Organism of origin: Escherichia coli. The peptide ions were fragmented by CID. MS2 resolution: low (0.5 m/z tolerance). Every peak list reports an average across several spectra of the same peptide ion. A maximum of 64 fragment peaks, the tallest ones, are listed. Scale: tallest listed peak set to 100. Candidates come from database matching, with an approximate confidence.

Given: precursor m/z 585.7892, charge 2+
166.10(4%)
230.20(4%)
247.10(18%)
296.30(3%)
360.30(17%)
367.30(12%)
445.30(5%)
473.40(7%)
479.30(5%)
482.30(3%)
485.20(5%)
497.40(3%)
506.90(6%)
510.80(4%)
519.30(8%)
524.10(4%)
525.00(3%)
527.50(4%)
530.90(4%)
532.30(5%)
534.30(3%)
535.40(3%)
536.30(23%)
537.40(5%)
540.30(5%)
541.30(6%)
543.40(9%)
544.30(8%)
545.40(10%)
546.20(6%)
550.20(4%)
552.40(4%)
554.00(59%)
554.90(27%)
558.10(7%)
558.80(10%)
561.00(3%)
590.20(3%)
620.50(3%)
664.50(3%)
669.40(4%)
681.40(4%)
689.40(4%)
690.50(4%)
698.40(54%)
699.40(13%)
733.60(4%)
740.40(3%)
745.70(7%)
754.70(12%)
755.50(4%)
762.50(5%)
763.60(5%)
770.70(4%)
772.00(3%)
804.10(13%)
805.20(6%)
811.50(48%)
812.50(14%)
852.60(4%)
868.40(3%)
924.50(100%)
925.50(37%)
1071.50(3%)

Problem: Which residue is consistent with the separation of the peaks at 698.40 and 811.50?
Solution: Peak-to-peak difference 113.10; matches leucine or isoleucine (L/I), residue mass 113.08.

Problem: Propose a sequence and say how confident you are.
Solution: VM[Oxidation]LIDTDYGK
Est. probability: 0.99

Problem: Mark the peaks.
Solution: 247.10 -> b2, 360.30 -> b3, 367.30 -> y3, 445.30 -> a4, 473.40 -> b4, 482.30 -> y4, 536.30 -> y9++, 681.40 -> y6-NH3, 689.40 -> b6, 698.40 -> y6, 699.40 -> y6 iso1, 811.50 -> y7, 812.50 -> y7 iso1, 924.50 -> y8, 925.50 -> y8 iso1, 1071.50 -> y9

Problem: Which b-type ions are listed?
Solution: b2, b3, b4 and b6.

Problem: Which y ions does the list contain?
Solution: y3, y4, y6, y7, y8 and y9.

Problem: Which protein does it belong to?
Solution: Lipopolysaccharide core heptose(II) kinase WaaY (waaY, P27240), residues 47 to 56.